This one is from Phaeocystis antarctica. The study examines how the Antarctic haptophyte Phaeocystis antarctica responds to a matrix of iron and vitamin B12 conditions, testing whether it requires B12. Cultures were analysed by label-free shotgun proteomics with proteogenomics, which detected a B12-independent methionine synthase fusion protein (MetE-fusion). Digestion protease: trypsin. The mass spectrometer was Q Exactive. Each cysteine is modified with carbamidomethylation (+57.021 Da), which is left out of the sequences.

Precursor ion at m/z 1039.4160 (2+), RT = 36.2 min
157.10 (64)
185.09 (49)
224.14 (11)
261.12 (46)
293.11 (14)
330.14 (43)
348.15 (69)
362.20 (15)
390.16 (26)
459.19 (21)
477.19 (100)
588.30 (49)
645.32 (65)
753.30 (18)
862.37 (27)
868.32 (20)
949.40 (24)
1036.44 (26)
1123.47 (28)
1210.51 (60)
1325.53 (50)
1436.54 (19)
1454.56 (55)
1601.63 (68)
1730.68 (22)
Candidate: SPYEFEDSSSSGCGPENTK, probability 0.99
PTMs: only the fixed ones
Order taken from the database: S1-P2, G12-C13, P15-E16, N17-K19
Identified fragments: 157.10 is a2+ | 185.09 is b2+ | 261.12 is int(PY) | 293.11 is int(YE) | 330.14 is b3-H2O+ | 348.15 is b3+ | 362.20 is y3+ | 390.16 is int(PYE) | 459.19 is b4-H2O+ | 477.19 is b4+ | 588.30 is y5+ | 645.32 is y6+ | 753.30 is b6+ | 862.37 is y8+ | 868.32 is b7+ | 949.40 is y9+ | 1036.44 is y10+ | 1123.47 is y11+ | 1210.51 is y12+ | 1325.53 is y13+ | 1436.54 is y14-H2O+ | 1454.56 is y14+ | 1601.63 is y15+ | 1730.68 is y16+